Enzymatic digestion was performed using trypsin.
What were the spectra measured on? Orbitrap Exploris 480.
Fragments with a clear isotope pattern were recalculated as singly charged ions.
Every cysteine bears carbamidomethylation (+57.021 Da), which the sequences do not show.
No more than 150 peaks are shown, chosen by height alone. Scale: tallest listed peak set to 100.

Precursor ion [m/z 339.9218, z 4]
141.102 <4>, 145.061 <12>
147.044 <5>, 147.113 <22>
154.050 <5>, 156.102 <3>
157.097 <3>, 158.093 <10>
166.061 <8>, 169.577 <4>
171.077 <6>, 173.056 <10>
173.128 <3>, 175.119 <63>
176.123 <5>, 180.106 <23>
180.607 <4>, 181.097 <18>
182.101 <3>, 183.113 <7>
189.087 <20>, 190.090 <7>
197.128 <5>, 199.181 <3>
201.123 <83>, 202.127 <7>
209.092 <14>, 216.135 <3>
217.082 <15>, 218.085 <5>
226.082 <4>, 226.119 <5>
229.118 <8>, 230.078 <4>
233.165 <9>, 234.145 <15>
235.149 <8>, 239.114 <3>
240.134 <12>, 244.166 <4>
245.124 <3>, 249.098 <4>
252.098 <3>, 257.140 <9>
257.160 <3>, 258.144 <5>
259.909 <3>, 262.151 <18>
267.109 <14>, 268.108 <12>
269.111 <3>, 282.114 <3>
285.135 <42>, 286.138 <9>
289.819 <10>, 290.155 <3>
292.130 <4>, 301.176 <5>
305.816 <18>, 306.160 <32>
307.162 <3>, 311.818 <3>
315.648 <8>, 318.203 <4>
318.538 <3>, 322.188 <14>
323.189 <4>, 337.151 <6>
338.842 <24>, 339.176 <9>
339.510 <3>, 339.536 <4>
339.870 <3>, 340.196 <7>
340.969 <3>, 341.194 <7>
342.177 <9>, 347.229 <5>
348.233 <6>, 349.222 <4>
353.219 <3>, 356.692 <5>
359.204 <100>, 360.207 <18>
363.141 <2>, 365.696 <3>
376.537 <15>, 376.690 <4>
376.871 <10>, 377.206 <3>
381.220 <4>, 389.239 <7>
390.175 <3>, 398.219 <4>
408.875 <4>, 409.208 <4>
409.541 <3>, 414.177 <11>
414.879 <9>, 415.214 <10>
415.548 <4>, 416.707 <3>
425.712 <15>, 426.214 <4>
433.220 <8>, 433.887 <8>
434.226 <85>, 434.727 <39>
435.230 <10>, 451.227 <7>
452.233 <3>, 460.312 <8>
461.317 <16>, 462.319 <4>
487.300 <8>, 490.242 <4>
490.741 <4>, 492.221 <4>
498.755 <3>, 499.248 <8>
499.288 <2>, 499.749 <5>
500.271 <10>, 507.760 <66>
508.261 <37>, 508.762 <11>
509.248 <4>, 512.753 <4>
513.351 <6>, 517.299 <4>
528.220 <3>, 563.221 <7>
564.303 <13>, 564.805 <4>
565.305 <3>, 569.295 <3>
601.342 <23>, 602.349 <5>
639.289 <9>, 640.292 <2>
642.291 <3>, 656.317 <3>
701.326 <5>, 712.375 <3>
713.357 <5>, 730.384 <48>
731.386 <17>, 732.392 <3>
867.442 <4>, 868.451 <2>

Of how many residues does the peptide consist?
12 amino acid residues.

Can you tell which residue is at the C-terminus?
That is arginine (R).

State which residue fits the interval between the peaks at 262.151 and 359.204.
That is a gap of 97.053, so it matches proline (P) (residue mass 97.053).

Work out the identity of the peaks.
145.061 internal GD-CO, 158.093 y_1-NH3, 173.056 internal GD, 175.119 y_1, 176.123 y_1 M+1, 180.106 y_3^2, 180.607 y_3^2 M+1, 201.123 internal DL-CO, 202.127 internal DL-CO M+1, 229.118 internal DL, 230.078 b_3, 239.114 internal HE-CO, 245.124 y_2-NH3, 249.098 internal HE-H2O, 257.140 internal FH-CO, 262.151 y_2, 267.109 internal HE, 285.135 internal FH, 286.138 internal GDL, 289.819 y_7^3, 290.155 y_7^3 M+1, 301.176 y_5^2, 340.196 internal NKP, 341.194 y_3-H2O, 342.177 y_3-NH3, 356.692 y_6-H2O^2, 359.204 y_3, 360.207 y_3 M+1, 365.696 y_6^2, 376.537 y_9^3, 376.871 y_9^3 M+1, 377.206 y_9^3 M+2, 398.219 internal LFH, 414.177 internal FHE, 414.879 y_10^3, 415.214 y_10^3 M+1, 415.548 y_10^3 M+2, 425.712 y_7-NH3^2, 426.214 y_7-NH3^2 M+1, 433.887 y_11^3, 434.226 y_7^2, 434.727 y_7^2 M+1, 435.230 y_7^2 M+2, 487.300 y_4, 498.755 y_8-H2O^2, 499.248 y_8-NH3^2, 499.749 y_8-NH3^2 M+1, 507.760 y_8^2, 508.261 y_8^2 M+1, 508.762 y_8^2 M+2, 509.248 internal HENK, 528.220 internal FHEN, 564.303 y_9^2, 564.805 y_9^2 M+1, 565.305 y_9^2 M+2, 601.342 y_5, 602.349 y_5 M+1, 712.375 y_6-H2O, 713.357 y_6-NH3, 730.384 y_6, 731.386 y_6 M+1, 732.392 y_6 M+2, 867.442 y_7, 868.451 y_7 M+1

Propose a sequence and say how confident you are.
GGDLFHENKPSR
Reliability: almost certain, 99%

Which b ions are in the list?
b3.

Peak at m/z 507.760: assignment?
The identity of the m/z 507.760 peak is y_8^2: the last 8 residues (FHENKPSR), charge 2+.

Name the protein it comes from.
Double-strand break repair protein MRE11 (MRE11, P49959), residues 58 to 69.

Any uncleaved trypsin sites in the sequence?
No, none.